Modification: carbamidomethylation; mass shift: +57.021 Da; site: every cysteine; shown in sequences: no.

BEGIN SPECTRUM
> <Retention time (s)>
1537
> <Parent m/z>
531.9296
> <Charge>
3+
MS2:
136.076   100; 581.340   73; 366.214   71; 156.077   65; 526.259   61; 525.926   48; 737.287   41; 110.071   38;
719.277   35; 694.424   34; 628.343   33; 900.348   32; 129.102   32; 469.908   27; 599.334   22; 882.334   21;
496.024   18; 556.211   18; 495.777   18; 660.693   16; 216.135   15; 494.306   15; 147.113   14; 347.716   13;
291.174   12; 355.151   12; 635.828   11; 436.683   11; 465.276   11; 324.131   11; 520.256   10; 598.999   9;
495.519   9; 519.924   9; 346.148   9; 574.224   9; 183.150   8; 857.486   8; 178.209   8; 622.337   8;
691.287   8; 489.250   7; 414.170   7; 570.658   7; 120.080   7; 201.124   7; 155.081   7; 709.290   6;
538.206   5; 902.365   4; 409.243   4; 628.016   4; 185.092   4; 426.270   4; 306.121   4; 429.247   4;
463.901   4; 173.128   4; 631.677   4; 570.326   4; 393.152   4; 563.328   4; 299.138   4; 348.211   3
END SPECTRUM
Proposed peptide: EGHSYYYISKPIH - 0.99
PTMs: none
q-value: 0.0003
Measured neutral mass: 1592.767 Da
Residues the ladder does not order: E1-G2, S4-Y5, P11-I12
Labelled peaks: immonium H 110.071, immonium Y 136.076, y1 156.077, internal-IS-CO 173.128, internal-IS 201.124, internal-SK 216.135, y5^2 291.174, b3-H2O 306.121, b3 324.131, y6^2 347.716, y6^2+i 348.211, y3 366.214, b4-H2O 393.152, internal-SYY 414.170, internal-ISKP 426.270, y7^2 429.247, y11^3 469.908, y4 494.306, precursor-H2O^3 525.926, precursor-H2O^3+i 526.259, b5-H2O 556.211, y5-H2O 563.328, b5 574.224, y5 581.340, y10^2 635.828, y6 694.424, a6 709.290, b6-H2O 719.277, b6 737.287, y7 857.486, b7-H2O 882.334, b7 900.348

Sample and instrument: Sample details: run type: standard; material: synthetic tryptic peptide pool. MS2 spectra: HCD, acquired on Orbitrap Fusion ETD. Sample: chemically synthesised peptides.